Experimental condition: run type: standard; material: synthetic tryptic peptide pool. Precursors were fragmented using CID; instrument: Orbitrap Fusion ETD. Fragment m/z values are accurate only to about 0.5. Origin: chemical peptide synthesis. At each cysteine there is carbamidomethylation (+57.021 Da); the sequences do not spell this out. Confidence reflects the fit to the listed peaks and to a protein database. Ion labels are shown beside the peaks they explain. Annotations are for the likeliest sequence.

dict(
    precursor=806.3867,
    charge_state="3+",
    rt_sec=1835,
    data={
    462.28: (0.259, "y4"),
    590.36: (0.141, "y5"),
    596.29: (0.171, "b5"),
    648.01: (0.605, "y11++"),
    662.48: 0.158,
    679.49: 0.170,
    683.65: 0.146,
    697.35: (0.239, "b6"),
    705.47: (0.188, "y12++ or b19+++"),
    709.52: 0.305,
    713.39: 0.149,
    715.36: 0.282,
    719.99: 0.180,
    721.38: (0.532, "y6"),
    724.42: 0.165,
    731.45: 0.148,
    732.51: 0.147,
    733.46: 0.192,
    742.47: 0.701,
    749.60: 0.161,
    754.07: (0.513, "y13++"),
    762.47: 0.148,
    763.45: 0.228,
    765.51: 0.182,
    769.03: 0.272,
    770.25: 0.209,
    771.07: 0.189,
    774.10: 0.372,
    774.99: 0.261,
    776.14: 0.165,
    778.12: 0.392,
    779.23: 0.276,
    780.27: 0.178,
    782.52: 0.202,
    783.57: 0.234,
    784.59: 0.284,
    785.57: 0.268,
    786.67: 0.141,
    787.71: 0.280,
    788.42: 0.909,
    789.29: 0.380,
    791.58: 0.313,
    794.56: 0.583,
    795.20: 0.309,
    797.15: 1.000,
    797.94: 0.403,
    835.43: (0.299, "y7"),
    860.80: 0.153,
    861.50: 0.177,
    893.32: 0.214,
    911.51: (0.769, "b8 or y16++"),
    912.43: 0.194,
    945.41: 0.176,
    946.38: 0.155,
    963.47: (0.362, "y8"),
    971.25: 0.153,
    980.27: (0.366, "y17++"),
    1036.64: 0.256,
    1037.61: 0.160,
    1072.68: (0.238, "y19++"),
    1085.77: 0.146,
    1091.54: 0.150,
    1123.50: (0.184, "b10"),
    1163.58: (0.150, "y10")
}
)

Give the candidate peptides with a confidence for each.
LCANHTITPDMSLQNMKGTER, very high, 99%

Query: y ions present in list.
y4, y5, y6, y7, y8, y10, y11, y13, y17 and y19.